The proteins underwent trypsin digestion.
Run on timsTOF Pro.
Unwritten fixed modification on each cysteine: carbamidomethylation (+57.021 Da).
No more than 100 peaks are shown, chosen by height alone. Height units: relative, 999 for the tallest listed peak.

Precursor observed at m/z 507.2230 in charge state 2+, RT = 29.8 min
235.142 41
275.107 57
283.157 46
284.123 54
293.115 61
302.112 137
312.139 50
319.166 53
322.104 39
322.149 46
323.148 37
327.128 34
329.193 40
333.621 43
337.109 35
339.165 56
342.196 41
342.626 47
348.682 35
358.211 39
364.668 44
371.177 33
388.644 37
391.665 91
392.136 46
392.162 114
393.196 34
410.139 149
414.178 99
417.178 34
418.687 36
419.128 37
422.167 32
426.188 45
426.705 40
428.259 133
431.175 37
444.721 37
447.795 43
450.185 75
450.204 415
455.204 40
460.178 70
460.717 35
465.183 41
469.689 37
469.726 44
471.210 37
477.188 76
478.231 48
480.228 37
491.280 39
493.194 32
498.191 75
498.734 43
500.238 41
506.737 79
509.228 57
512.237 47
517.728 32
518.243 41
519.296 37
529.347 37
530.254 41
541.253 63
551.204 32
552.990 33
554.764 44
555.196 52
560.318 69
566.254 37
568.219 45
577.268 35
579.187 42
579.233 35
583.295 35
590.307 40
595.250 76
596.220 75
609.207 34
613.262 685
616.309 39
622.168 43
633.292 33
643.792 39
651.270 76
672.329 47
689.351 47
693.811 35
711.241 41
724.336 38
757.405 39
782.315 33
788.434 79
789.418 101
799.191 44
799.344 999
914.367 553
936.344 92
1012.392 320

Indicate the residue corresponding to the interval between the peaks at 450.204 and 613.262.
Here the gap is 163.058, a match for tyrosine (Y) with its residue mass of 163.063.

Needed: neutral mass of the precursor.
1012.431 Da, calculated as (m/z − 1.00728) × 2.

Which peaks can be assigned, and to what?
y3 (319.166), y4 (450.204), y5 (613.262), y6 (799.344), y7 (914.367), y5-18 (595.250), y6-17 (782.315), y6-17(2+) (391.665), YMD internal (410.139), DWYM internal (596.220)

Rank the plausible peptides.
1. VDWYMDGK, 0.99

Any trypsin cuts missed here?
No, none.